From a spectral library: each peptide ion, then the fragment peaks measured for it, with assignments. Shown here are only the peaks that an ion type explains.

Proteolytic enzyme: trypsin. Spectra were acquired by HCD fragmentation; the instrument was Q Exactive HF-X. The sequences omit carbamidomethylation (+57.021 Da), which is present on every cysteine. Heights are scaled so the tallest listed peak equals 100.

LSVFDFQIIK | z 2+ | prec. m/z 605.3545
(101.073, 5) <imm Q>
(120.083, 31) <imm F>
(129.104, 12) <y1-18>
(130.088, 10) <y1-17>
(147.115, 21) <y1>
(159.115, 21) <internal SV-28>
(173.131, 46) <a2>
(183.115, 16) <b2-18>
(187.111, 9) <internal SV>
(199.183, 4) <internal II-28>
(201.126, 57) <b2>
(219.152, 27) <internal VF-28>
(227.179, 4) <internal II>
(235.111, 3) <internal FD-28>
(242.153, 3) <internal QI>
(247.148, 8) <internal VF>
(260.200, 14) <y2>
(263.106, 8) <internal FD>
(276.138, 13) <internal FQ>
(282.185, 39) <b3-18>
(300.196, 5) <b3>
(362.176, 6) <internal VFD>
(373.286, 15) <y3>
(389.226, 5) <internal FQI>
(391.165, 17) <internal DFQ>
(410.177, 4) <internal FDF>
(449.209, 3) <internal SVFD>
(484.319, 4) <y4-17>
(501.345, 8) <y4>
(504.251, 14) <internal DFQI>
(538.235, 19) <internal FDFQ>
(648.416, 34) <y5>
(763.443, 56) <y6>
(819.416, 3) <b7-18>
(837.423, 4) <b7>
(910.515, 100) <y7>
(1009.585, 39) <y8>
(1096.616, 36) <y9>
P(correct): 99%

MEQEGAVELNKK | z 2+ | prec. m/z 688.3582
(101.073, 43) <imm Q>
(104.055, 42) <imm M>
(129.104, 24) <y1-18>
(130.088, 10) <y1-17>
(147.115, 19) <y1>
(230.117, 7) <internal EQ-28>
(233.099, 68) <a2>
(240.101, 17) <internal EQ-18>
(243.148, 9) <internal NK>
(258.112, 43) <internal EQ>
(261.094, 69) <b2>
(275.211, 17) <y2>
(369.144, 15) <internal EQE-18>
(371.143, 5) <b3-18>
(372.229, 5) <y3-17>
(387.157, 7) <internal EQE>
(389.154, 50) <b3>
(389.253, 20) <y3>
(494.280, 4) <y9^2>
(500.186, 5) <b4-18>
(502.342, 31) <y4>
(518.199, 22) <b4>
(549.309, 53) <y10-18^2>
(549.803, 89) <y10-17^2>
(558.313, 40) <y10^2>
(613.832, 30) <y11-18^2>
(622.837, 26) <y11^2>
(631.387, 45) <y5>
(646.260, 10) <b6>
(679.346, 9) <p-18^2>
(679.841, 21) <p-17^2>
(713.431, 4) <y6-17>
(730.457, 41) <y6>
(745.324, 5) <b7>
(801.492, 19) <y7>
(858.517, 100) <y8>
(969.544, 12) <y9-18>
(970.527, 9) <y9-17>
(987.563, 68) <y9>
(1098.593, 31) <y10-17>
(1115.622, 35) <y10>
(1244.657, 9) <y11>
P(correct): 99%

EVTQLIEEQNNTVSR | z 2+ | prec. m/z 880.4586
(101.073, 3) <imm Q>
(175.122, 9) <y1>
(201.126, 18) <a2>
(211.111, 5) <b2-18>
(212.106, 7) <internal TQ-18>
(229.122, 19) <b2>
(230.117, 40) <internal TQ>
(242.154, 5) <internal QL>
(243.137, 3) <internal IE>
(262.155, 27) <y2>
(311.176, 4) <internal VTQ-18>
(312.159, 13) <b3-18>
(329.187, 9) <internal VTQ>
(330.170, 5) <b3>
(343.203, 19) <internal TQL>
(361.224, 10) <y3>
(440.220, 28) <b4-18>
(442.274, 3) <internal VTQL>
(456.290, 5) <internal TQLI>
(458.231, 19) <b4>
(462.274, 10) <y4>
(543.321, 9) <a5>
(553.306, 23) <b5-18>
(571.317, 33) <b5>
(576.319, 10) <y5>
(666.392, 6) <b6-18>
(684.404, 9) <b6>
(690.363, 18) <y6>
(706.869, 7) <y12-18^2>
(801.397, 4) <y7-17>
(813.445, 3) <b7>
(818.423, 26) <y7>
(947.467, 40) <y8>
(1058.503, 8) <y9-18>
(1059.491, 9) <y9-17>
(1076.512, 100) <y9>
(1171.589, 3) <y10-18>
(1172.574, 6) <y10-17>
(1189.597, 77) <y10>
(1285.665, 3) <y11-17>
(1302.682, 34) <y11>
(1430.741, 6) <y12>
(1531.795, 4) <y13>
P(correct): 99%

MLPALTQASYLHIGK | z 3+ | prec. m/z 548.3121
(101.073, 5) <imm Q>
(104.055, 16) <imm M>
(110.073, 11) <imm H>
(129.104, 8) <y1-18>
(136.078, 17) <imm Y>
(141.104, 18) <internal PA-28>
(147.115, 8) <y1>
(169.100, 35) <internal PA>
(197.131, 5) <internal LT-18>
(204.137, 14) <y2>
(215.142, 8) <internal LT>
(217.140, 100) <a2>
(245.135, 17) <b2>
(251.154, 6) <internal LH>
(282.185, 15) <internal LPA>
(317.223, 11) <y3>
(383.234, 6) <internal PALT>
(454.284, 13) <y4>
(466.936, 12) <y13^3>
(511.295, 8) <internal PALTQ>
(559.312, 4) <y10^2>
(567.370, 9) <y5>
(582.335, 5) <internal PALTQA>
(699.901, 17) <y13^2>
(730.436, 7) <y6>
(817.468, 16) <y7>
(888.509, 14) <y8>
(1016.565, 6) <y9>
(1117.616, 10) <y10>
P(correct): 99%

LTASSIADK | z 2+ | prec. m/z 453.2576
(129.104, 15) <y1-18>
(130.089, 5) <y1-17>
(145.099, 8) <internal TA-28>
(147.115, 10) <y1>
(155.084, 3) <internal TA-18>
(159.079, 2) <internal AS>
(173.095, 10) <internal TA>
(183.116, 6) <internal SI-18>
(187.147, 62) <a2>
(197.131, 25) <b2-18>
(201.126, 10) <internal SI>
(215.142, 33) <b2>
(244.133, 2) <y2-18>
(262.143, 14) <y2>
(268.169, 8) <b3-18>
(270.150, 3) <internal SSI-18>
(288.159, 2) <internal SSI>
(300.160, 2) <internal IAD>
(333.182, 27) <y3>
(359.199, 4) <internal ASSI>
(387.192, 3) <internal SIAD>
(387.709, 2) <y8-18^2>
(442.237, 3) <b5-18>
(446.269, 6) <y4>
(533.301, 14) <y5>
(602.324, 2) <y6-18>
(620.335, 36) <y6>
(673.362, 5) <y7-18>
(691.372, 100) <y7>
(774.409, 5) <y8-18>
(792.421, 53) <y8>
P(correct): 99%

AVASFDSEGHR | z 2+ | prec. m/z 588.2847
(110.073, 68) <imm H>
(120.083, 14) <imm F>
(143.120, 100) <a2>
(171.115, 84) <b2>
(175.121, 27) <y1>
(242.153, 20) <b3>
(369.204, 15) <y3>
(424.196, 16) <y7^2>
(467.710, 19) <y8^2>
(494.226, 9) <y9-18^2>
(503.229, 28) <y9^2>
(585.282, 28) <y5>
(700.312, 39) <y6>
(847.382, 31) <y7>
(934.407, 43) <y8>
(1005.452, 81) <y9>
P(correct): 99%